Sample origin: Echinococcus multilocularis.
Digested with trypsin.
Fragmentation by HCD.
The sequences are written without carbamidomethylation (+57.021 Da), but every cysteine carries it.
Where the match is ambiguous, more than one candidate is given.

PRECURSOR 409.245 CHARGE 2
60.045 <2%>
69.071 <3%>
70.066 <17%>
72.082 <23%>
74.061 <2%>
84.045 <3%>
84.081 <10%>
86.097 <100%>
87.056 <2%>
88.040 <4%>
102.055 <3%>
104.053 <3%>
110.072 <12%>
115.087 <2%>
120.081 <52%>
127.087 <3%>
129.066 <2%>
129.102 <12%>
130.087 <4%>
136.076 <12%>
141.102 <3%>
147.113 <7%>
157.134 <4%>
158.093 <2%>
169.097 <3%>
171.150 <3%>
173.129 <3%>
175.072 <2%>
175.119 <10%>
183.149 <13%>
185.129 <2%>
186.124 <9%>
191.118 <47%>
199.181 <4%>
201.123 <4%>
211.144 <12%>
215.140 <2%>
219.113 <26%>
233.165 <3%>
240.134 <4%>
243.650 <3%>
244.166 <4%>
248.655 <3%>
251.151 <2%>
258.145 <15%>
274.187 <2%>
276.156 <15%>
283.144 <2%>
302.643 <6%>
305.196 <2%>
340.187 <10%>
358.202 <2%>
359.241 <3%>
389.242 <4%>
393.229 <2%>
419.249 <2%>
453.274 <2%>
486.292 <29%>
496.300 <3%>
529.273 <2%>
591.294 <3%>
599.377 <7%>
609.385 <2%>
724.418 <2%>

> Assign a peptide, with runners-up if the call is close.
{"AFIPIEK": 0.99}

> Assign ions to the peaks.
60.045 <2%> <?>
69.071 <3%> <?>
70.066 <17%> <imm(P)>
72.082 <23%> <?>
74.061 <2%> <?>
84.045 <3%> <imm(E-H2O)>
84.081 <10%> <imm(K-NH3)>
86.097 <100%> <imm(L/I)>
87.056 <2%> <?>
88.040 <4%> <?>
102.055 <3%> <imm(E)>
104.053 <3%> <?>
110.072 <12%> <?>
115.087 <2%> <?>
120.081 <52%> <imm(F)>
127.087 <3%> <?>
129.066 <2%> <?>
129.102 <12%> <y1-H2O>
130.087 <4%> <y1-NH3>
136.076 <12%> <?>
141.102 <3%> <?>
147.113 <7%> <y1>
157.134 <4%> <?>
158.093 <2%> <?>
169.097 <3%> <?>
171.150 <3%> <?>
173.129 <3%> <?>
175.072 <2%> <?>
175.119 <10%> <?>
183.149 <13%> <int. IP-CO>
185.129 <2%> <?>
186.124 <9%> <?>
191.118 <47%> <a2>
199.181 <4%> <?>
201.123 <4%> <?>
211.144 <12%> <int. IP>
215.140 <2%> <?>
219.113 <26%> <b2>
233.165 <3%> <?>
240.134 <4%> <?>
243.650 <3%> <y4++>
244.166 <4%> <?>
248.655 <3%> <?>
251.151 <2%> <?>
258.145 <15%> <y2-H2O>
274.187 <2%> <?>
276.156 <15%> <y2>
283.144 <2%> <?>
302.643 <6%> <?>
305.196 <2%> <?>
340.187 <10%> <int. PIE>
358.202 <2%> <?>
359.241 <3%> <?>
389.242 <4%> <y3>
393.229 <2%> <?>
419.249 <2%> <?>
453.274 <2%> <int. IPIE>
486.292 <29%> <y4>
496.300 <3%> <?>
529.273 <2%> <?>
591.294 <3%> <?>
599.377 <7%> <y5>
609.385 <2%> <?>
724.418 <2%> <?>

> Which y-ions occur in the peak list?
y1, y2, y3, y4 and y5.

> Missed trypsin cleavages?
The peptide contains none.

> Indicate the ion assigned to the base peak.
At m/z 86.097: imm(L/I), corresponding to the immonium ion of leucine or isoleucine.